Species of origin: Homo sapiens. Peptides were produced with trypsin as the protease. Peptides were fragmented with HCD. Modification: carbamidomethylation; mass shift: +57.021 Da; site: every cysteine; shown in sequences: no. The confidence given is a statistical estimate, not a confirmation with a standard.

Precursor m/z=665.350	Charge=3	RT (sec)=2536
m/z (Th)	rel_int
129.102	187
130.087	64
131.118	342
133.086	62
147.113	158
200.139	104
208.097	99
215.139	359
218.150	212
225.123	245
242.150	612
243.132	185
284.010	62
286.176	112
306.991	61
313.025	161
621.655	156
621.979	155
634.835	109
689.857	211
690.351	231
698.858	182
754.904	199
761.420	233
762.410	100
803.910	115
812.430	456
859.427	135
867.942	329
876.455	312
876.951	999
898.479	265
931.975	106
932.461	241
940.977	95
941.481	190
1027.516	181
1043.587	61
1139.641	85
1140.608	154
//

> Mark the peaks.
147.113 -> y1 +K, 218.150 -> y2 +A, 761.420 -> y7, 898.479 -> y8 +H, 1027.516 -> y9 +Q(deam), 1140.608 -> y10 +L, 634.835 -> y11²⁺ +Q, 698.858 -> y12²⁺ +Q, 812.430 -> y14²⁺ +NL, 876.951 -> y15²⁺ +E, 940.977 -> y16²⁺ +Q, 242.150 -> b2 +LQ, 129.102 -> y1-H2O, 130.087 -> y1-NH3, 200.139 -> y2-H2O, 689.857 -> y12-H2O²⁺, 690.351 -> y12-NH3²⁺, 803.910 -> y14-NH3²⁺, 867.942 -> y15-H2O²⁺, 931.975 -> y16-H2O²⁺, 932.461 -> y16-NH3²⁺, 225.123 -> b2-NH3, 941.481 -> y16²⁺ isotope

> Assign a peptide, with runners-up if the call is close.
LQENLQQLQ(deam)HSTNQLAK - firm, 98%

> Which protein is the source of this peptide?
Syntaxin-12 (STX12, Q86Y82), residues 59 to 75.

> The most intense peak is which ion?
You are looking at y15²⁺ at m/z 876.951, which corresponds to the last 15 residues (ENLQQLQHSTNQLAK), charge 2+.

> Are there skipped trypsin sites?
None were missed.

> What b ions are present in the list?
b2.